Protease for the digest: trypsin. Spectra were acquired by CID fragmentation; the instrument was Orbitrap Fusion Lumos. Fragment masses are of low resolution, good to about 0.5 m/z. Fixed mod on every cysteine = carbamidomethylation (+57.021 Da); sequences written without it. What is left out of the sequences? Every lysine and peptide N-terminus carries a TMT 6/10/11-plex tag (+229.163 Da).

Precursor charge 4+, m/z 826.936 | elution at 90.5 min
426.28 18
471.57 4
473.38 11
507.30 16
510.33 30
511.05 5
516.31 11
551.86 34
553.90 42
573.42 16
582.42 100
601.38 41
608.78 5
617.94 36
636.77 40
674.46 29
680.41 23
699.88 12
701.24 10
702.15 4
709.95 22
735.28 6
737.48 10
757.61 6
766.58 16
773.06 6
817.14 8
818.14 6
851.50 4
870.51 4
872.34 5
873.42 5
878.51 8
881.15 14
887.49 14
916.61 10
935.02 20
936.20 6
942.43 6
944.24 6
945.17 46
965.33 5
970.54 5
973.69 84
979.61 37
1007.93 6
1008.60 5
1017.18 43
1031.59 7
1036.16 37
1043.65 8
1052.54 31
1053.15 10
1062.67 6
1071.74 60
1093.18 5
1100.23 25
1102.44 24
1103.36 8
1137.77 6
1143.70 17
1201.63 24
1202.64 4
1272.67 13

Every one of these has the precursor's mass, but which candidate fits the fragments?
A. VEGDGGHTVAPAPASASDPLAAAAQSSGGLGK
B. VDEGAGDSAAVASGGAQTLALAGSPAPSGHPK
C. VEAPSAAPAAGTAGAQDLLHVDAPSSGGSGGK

Option B. Matched b and y ions per candidate: 5 for A, 27 for B and 2 for C.

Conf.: 99%
Fragment assignments: 582.42 y10(2+), 973.69 y19(2+), 1071.74 b22(2+), 945.17 y18(2+), 1017.18 y20(2+), 553.90 y9(2+), 1036.16 b21(2+), 979.61 b20(2+), 617.94 y11(2+), 1052.54 y21(2+), 510.33 y8(2+), 674.46 y12(2+), 1100.23 b23(2+), 1102.44 b10 or y22(2+), 1201.63 b11, 680.41 b13(2+), 709.95 y13(2+), 935.02 b19-18(2+), 426.28 b2-18 or y6(2+), 1143.70 b24(2+), 766.58 y14(2+), 573.42 b3, 887.49 b18(2+), 881.15 y16(2+), 1272.67 b12, 516.31 b9(2+), 473.38 y2, 701.24 b5, 737.48 y5-17 or b15(2+), 916.61 y17(2+), 1043.65 y21-18(2+), 878.51 b18-18(2+), 817.14 y15(2+), 1031.59 b9, 735.28 y22(3+), 944.24 b19(2+), 1137.77 y23(2+), 773.06 b16(2+), 1062.67 b22-18(2+), 942.43 b8-18, 970.54 b20-18(2+), 1093.18 y22-18(2+), 1202.64 b11 isotope, 702.15 b5 isotope, 851.50 y6